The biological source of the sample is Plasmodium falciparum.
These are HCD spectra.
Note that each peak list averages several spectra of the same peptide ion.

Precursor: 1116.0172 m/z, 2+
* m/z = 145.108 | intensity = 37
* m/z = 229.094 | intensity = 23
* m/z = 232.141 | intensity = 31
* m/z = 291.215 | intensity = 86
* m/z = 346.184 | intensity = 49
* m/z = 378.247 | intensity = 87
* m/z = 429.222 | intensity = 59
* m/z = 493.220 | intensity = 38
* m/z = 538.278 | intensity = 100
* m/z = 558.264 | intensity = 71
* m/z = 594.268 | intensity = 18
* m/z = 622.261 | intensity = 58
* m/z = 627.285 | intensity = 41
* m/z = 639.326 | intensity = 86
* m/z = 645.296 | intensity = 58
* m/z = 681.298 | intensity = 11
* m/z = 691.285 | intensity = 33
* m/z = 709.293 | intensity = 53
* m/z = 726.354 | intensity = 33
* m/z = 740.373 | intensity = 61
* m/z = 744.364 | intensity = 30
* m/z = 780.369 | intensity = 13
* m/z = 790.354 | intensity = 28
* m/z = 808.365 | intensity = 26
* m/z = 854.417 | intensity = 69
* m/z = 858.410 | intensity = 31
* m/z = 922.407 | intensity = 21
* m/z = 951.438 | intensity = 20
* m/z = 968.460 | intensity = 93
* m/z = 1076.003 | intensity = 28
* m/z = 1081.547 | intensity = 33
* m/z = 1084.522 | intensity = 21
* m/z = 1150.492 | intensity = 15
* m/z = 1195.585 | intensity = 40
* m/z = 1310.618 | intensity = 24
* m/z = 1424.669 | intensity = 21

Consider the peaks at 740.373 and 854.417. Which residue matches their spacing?
Observed 114.044, residue mass 114.043, matched to asparagine (N).

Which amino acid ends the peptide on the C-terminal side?
Lysine (K)

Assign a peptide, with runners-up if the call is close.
{"(+144.10)-SNM(+15.99)ESVNNNINNTTC(+57.02)SK(+144.10)": "99%"}

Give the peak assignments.
145.108 intact tag | 229.094 internal NN | 232.141 b1 | 291.215 y1 | 346.184 b2 | 378.247 y2 | 429.222 b3-64 | 493.220 b3 | 538.278 y3 | 558.264 b4-64 | 594.268 a4 | 622.261 b4 | 639.326 y4 | 645.296 b5-64 | 681.298 a5 | 691.285 b5-18 | 709.293 b5 | 740.373 y5 | 744.364 b6-64 | 780.369 a6 | 790.354 b6-18 | 808.365 b6 | 854.417 y6 | 858.410 b7-64 | 922.407 b7 | 951.438 y7-17 | 968.460 y7 | 1081.547 y8 | 1150.492 b9 | 1195.585 y9

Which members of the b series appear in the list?
b1, b2, b3, b4, b5, b6, b7 and b9.

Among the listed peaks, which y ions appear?
y1, y2, y3, y4, y5, y6, y7, y8 and y9.

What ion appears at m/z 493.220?
Ion: b3. m/z: 493.220. Corresponds to the first 3 residues (SNM), charge 1+.